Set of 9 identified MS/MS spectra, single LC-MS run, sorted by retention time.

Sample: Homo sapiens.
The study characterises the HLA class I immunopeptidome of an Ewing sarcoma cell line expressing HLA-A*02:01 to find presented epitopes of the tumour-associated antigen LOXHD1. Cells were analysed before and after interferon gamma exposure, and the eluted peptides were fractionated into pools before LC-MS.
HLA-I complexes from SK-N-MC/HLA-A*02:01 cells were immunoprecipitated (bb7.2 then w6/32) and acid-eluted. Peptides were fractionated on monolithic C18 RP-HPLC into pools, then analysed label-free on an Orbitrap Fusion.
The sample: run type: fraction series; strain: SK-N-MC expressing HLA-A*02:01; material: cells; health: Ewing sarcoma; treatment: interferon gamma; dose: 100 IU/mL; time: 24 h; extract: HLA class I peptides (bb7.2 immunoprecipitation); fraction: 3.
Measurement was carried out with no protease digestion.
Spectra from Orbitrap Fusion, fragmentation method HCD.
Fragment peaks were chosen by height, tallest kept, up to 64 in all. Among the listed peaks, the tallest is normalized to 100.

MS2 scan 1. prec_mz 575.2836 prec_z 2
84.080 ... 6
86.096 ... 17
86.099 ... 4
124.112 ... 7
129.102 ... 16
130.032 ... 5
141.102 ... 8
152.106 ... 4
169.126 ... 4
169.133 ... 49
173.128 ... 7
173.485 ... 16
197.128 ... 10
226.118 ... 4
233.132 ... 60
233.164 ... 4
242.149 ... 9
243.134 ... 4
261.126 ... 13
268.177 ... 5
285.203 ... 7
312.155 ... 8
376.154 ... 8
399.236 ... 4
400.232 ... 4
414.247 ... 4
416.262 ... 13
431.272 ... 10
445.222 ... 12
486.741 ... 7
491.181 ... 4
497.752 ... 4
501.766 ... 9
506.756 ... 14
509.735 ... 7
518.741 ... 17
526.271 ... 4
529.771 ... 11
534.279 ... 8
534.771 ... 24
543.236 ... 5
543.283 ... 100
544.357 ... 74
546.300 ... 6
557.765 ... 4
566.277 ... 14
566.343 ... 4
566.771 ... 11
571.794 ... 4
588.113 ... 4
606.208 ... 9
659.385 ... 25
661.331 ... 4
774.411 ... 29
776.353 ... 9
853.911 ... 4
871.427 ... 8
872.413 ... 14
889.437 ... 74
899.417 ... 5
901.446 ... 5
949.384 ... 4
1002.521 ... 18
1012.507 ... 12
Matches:
- M(ox)LDDDKRQL - almost certain, 99%
Modified residues: oxidation on M1
Source protein: Claspin (CLSPN, Q9HAW4)
Protein positions: 1106-1114
Peak assignments:
  543.283 precursor-CH4SO++
  544.357 y4
  889.437 y7
  233.132 a2
  774.411 y6
  659.385 y5
  1002.521 y8
  86.096 imm L/I
  872.413 y7-NH3
  566.277 precursor-H2O++
  416.262 y3
  261.126 b2
  445.222 y7++
  566.771 precursor-NH3++
  197.128 b2-CH4SO
  606.208 b5
  501.766 y8++
  242.149 y2-H2O
  376.154 b3
  871.427 y7-H2O
  312.155 b3-CH4SO
  509.735 b8++
  285.203 internal-KR
  84.080 imm K-NH3
  491.181 b4
  400.232 internal-DKR
  399.236 y3-NH3
  243.134 y2-NH3

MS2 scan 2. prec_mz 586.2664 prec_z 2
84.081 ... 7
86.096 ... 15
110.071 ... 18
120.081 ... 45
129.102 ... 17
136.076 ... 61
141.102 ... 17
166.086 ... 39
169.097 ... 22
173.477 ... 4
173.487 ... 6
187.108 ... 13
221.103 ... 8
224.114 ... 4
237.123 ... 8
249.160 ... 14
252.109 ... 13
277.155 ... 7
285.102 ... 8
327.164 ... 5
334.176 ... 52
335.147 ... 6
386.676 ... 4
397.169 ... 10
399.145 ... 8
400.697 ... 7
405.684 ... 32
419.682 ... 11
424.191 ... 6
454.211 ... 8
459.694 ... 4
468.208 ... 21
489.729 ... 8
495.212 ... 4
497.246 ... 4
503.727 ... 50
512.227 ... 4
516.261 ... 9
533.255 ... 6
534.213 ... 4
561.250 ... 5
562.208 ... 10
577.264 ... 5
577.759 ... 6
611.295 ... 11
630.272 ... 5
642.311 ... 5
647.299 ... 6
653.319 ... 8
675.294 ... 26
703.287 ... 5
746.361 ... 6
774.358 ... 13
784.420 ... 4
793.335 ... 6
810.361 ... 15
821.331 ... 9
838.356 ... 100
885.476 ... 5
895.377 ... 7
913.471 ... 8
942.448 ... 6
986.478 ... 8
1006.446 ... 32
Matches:
- YLM(ox)HNYPAF - almost certain, 99%
Modified residues: oxidation on M3
Source protein: Retrotransposon-derived protein PEG10 (PEG10, Q86TG7)
Protein positions: 142-150
Peak assignments:
  838.356 b6
  136.076 imm Y
  334.176 y3
  503.727 b8++
  120.081 imm F
  166.086 y1
  1006.446 b8
  675.294 b5
  169.097 internal-PA
  468.208 b7++
  110.071 imm H
  141.102 internal-PA-CO
  810.361 a6
  86.096 imm L/I
  249.160 a2
  252.109 internal-HN
  774.358 b6-CH4SO
  419.682 b6++
  611.295 b5-CH4SO
  562.208 internal-M(ox)HNY
  821.331 b6-NH3
  399.145 internal-M(ox)HN
  237.123 y2
  285.102 internal-M(ox)H
  895.377 y7
  277.155 b2
  647.299 a5
  942.448 b8-CH4SO
  424.191 b3
  533.255 a4
  577.264 precursor-H2O++
  561.250 b4
  224.114 internal-HN-CO
  459.694 b7-NH3++
  495.212 b8-NH3++
  512.227 internal-LM(ox)HN

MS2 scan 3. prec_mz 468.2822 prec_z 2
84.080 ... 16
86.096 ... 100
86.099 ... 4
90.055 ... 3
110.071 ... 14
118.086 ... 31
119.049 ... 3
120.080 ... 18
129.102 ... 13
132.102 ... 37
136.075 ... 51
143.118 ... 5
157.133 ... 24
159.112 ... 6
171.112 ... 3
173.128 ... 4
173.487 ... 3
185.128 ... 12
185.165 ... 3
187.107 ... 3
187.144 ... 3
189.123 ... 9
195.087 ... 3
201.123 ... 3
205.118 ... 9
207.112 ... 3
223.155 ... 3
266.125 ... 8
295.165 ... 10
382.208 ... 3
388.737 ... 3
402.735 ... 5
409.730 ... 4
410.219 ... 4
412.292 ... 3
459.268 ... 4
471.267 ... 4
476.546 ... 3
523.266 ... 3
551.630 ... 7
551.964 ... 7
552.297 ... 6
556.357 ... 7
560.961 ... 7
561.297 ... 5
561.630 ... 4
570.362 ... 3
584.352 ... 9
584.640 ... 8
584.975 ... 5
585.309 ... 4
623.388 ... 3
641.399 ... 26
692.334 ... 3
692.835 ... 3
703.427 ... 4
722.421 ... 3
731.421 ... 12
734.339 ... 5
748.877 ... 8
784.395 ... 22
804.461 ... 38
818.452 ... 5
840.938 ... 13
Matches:
- KLGLGTAYI - highly likely, 90%
Modified residues: none
Source protein: Dolichol-phosphate mannosyltransferase subunit 1 (DPM1, O60762)
Protein positions: 95-103
Peak assignments:
  86.096 imm L/I
  136.075 imm Y
  804.461 b8
  132.102 y1
  641.399 b7
  84.080 imm K-NH3
  295.165 y2
  143.118 internal-LG-CO
  402.735 b8++
  570.362 b6
  171.112 internal-LG
  623.388 b7-H2O
  412.292 b4

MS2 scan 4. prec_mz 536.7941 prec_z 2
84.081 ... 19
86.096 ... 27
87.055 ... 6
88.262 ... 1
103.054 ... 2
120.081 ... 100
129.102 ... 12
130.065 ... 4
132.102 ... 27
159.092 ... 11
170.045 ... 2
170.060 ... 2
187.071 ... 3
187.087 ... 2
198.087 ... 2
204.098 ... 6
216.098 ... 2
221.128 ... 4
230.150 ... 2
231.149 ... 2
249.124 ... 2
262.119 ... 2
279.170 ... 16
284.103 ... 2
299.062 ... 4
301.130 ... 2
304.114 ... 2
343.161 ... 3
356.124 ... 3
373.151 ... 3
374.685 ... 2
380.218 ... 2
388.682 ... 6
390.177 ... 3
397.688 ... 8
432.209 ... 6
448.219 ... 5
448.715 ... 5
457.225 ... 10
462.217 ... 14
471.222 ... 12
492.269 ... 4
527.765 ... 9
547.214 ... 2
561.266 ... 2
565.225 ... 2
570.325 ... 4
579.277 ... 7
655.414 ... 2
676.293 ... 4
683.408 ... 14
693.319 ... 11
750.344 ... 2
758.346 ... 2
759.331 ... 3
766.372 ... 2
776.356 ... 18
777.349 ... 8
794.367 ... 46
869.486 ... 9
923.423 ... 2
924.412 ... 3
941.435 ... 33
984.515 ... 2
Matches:
- KVNDLLWNA - almost certain, 99%
Modified residues: none
Source protein: Elongator complex protein 1 (ELP1, O95163)
Protein positions: 288-296
Peak assignments:
  86.096 imm L/I
  84.081 imm K-NH3
  683.408 b6
  159.092 imm W
  869.486 b7
  204.098 y2
  87.055 imm N
  570.325 b5
  492.269 b8++
  390.177 y3
  373.151 y3-NH3
  187.071 y2-NH3
  655.414 a6
Further peaks fit a co-eluting peptide: KTSDFNTFL, charge 2, m/z 536.77; its peaks: y1 132.102, b2 230.150, y2 279.170, y3 380.218, b4 432.209, b5 579.277, b6 693.319, b7 794.367, b8 941.435

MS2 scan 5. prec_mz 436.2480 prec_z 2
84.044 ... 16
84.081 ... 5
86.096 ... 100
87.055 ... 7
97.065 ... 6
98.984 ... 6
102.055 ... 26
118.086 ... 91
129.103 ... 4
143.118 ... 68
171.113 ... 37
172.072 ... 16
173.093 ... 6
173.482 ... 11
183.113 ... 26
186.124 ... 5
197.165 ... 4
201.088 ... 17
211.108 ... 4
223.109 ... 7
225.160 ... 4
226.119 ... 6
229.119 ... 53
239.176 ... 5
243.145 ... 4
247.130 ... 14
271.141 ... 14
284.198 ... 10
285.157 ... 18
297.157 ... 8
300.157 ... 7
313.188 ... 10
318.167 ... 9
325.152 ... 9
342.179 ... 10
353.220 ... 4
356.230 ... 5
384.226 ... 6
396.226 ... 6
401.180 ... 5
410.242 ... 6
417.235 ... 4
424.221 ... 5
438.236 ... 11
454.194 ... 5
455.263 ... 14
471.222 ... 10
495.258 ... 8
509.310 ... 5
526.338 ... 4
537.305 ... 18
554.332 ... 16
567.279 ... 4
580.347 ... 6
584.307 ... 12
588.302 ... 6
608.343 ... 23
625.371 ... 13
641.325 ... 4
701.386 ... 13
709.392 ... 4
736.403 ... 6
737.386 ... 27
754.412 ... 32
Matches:
- GLLGNVAEV - almost certain, 99%
Modified residues: none
Source protein: Protein zer-1 homolog (ZER1, Q7Z7L7)
Protein positions: 593-601
Peak assignments:
  86.096 imm L/I
  118.086 y1
  143.118 a2
  229.119 y2-H2O
  171.113 b2
  754.412 b8
  737.386 b8-NH3
  102.055 imm E
  608.343 b7-NH3
  285.157 internal-LGN
  537.305 b6-NH3
  201.088 internal-AE
  84.044 imm E-H2O
  554.332 b6
  172.072 internal-GN
  247.130 y2
  271.141 internal-GNV
  455.263 b5
  701.386 y7
  625.371 b7
  438.236 b5-NH3
  342.179 internal-GNVA
  284.198 b3
  318.167 y3
  300.157 y3-H2O
  87.055 imm N
  588.302 y6
  173.093 internal-AE-CO
  384.226 internal-LGNV
  736.403 b8-H2O
  526.338 a6
  417.235 y4

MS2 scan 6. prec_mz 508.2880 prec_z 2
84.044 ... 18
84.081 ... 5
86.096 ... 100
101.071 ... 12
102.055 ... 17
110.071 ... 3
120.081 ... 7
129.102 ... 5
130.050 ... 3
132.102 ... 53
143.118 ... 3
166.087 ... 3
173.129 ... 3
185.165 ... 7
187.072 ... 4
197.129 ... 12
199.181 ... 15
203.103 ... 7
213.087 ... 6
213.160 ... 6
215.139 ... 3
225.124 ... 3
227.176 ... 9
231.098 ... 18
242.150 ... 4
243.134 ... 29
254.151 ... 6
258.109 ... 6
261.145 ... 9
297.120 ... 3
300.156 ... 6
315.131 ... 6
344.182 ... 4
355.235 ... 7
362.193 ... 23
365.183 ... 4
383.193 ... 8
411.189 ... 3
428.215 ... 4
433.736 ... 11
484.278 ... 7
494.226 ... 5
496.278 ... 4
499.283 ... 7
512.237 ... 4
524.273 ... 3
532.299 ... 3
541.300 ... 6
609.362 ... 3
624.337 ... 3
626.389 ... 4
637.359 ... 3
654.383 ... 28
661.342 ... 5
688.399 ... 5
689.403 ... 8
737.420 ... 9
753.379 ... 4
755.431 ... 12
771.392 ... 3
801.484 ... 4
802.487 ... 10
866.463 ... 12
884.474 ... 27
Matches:
- LLQEGLTEL - almost certain, 99%
Modified residues: none
Source protein: Conserved oligomeric Golgi complex subunit 4 (COG4, Q9H9E3)
Protein positions: 603-611
Peak assignments:
  86.096 imm L/I
  132.102 y1
  243.134 y2-H2O
  654.383 b6
  884.474 b8
  362.193 y3
  231.098 internal-TE
  84.044 imm E-H2O
  102.055 imm E
  199.181 a2
  197.129 internal-LT-H2O
  755.431 b7
  101.071 imm Q
  866.463 b8-H2O
  737.420 b7-H2O
  261.145 y2
  227.176 b2
  203.103 internal-TE-CO
  499.283 precursor-H2O++
  355.235 b3
  484.278 b4
  541.300 b5
  258.109 internal-QE
  315.131 internal-QEG
  213.087 internal-TE-H2O
  300.156 internal-EGL
  661.342 y6
  242.150 internal-LQ
  626.389 a6
  187.072 internal-EG
  428.215 internal-LQEG
  344.182 y3-H2O
  524.273 b5-NH3
  771.392 y7-H2O
  532.299 y5
  637.359 b6-NH3
  215.139 internal-LT
  297.120 internal-QEG-H2O

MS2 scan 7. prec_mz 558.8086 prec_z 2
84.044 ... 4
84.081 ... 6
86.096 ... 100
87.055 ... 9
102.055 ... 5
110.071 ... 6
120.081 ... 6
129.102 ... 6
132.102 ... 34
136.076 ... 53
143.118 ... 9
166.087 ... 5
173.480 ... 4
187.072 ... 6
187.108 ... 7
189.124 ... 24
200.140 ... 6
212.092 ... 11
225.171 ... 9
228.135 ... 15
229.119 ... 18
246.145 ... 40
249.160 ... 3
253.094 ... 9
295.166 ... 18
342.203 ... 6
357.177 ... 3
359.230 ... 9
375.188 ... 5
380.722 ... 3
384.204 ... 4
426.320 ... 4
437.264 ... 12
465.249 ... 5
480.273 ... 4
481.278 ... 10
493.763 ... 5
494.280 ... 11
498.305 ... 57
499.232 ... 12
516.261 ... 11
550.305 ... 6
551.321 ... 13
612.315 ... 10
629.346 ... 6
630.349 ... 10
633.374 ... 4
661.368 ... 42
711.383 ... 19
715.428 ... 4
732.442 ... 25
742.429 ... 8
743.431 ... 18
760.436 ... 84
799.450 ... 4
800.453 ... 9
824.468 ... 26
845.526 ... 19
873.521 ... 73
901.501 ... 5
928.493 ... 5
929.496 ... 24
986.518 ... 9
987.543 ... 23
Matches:
- RLMDLLGEGL - almost certain, 99%
Modified residues: none
Source protein: Arginine--tRNA ligase, cytoplasmic (RARS1, P54136)
Protein positions: 461-470
Peak assignments:
  86.096 imm L/I
  132.102 y1
  189.124 y2
  499.232 b4-NH3
  516.261 b4
  612.315 b5-NH3
  742.429 b6
  629.346 b5
  342.203 internal-DLL
  102.055 imm E
  928.493 b8
  375.188 y4
  84.044 imm E-H2O
  384.204 b3-NH3
  799.450 b7
  357.177 y4-H2O

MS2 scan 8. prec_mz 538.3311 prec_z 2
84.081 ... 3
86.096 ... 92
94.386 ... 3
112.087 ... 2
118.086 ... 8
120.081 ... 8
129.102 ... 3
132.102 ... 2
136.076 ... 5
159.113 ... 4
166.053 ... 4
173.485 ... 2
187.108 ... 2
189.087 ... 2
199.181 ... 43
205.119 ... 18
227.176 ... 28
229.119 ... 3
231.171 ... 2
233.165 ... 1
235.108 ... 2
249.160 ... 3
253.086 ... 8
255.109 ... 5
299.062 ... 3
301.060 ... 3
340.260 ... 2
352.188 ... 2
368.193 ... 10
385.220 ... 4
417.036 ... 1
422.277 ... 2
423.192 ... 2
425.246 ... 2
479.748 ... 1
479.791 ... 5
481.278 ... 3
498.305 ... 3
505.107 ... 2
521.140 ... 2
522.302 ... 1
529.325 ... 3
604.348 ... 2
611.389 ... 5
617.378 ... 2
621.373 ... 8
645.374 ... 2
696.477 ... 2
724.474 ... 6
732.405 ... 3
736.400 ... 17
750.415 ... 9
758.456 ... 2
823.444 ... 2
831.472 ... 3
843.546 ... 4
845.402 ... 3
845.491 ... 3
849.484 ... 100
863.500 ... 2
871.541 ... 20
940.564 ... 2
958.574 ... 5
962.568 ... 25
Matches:
- ILLDRLFSV - almost certain, 99%
Modified residues: none
Peak assignments:
  849.484 y7
  86.096 imm L/I
  199.181 a2
  227.176 b2
  962.568 y8
  871.541 b7
  205.119 y2
  736.400 y6
  118.086 y1
  621.373 y5
  120.081 imm F
  724.474 b6
  958.574 b8
  611.389 b5
  479.791 b8++
  843.546 a7
  385.220 internal-LDR
  529.325 precursor-H2O++
  498.305 internal-LLDR
  229.119 internal-LD
  831.472 y7-H2O
  352.188 y3
  235.108 internal-FS
  696.477 a6
  340.260 b3
  425.246 y7++
  112.087 imm R-NH3
  187.108 y2-H2O
  940.564 b8-H2O
  604.348 y5-NH3

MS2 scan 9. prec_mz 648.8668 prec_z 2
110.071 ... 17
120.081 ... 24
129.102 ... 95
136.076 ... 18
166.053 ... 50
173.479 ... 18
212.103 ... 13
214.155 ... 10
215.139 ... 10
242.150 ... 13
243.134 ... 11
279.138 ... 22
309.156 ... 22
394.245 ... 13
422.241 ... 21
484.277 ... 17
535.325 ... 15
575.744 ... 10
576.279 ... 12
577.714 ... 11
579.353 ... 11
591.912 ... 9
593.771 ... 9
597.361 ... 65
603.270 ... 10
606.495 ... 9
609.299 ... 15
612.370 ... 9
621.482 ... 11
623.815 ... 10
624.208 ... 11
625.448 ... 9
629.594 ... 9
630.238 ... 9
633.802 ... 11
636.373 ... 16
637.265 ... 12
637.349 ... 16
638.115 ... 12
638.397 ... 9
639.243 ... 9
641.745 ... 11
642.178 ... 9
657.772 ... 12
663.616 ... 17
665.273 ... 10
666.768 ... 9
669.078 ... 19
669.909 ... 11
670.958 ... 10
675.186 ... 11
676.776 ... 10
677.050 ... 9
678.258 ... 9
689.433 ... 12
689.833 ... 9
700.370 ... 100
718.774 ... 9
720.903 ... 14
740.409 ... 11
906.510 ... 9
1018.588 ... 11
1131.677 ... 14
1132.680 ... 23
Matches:
- QLLELPPNLLM(ox) - highly likely, 95%
Modified residues: oxidation on M11
Source protein: PH domain leucine-rich repeat-containing protein phosphatase 1 (PHLPP1, O60346)
Protein positions: 973-983
Peak assignments:
  700.370 y6
  597.361 b5
  166.053 y1
  309.156 internal-PPN
  279.138 y2
  422.241 internal-LPPN
  484.277 b4
  636.373 y6-CH4SO
  535.325 internal-PPNLL
  1131.677 b10
  242.150 b2
  1018.588 b9
  579.353 b5-H2O
  214.155 a2
  215.139 y2-CH4SO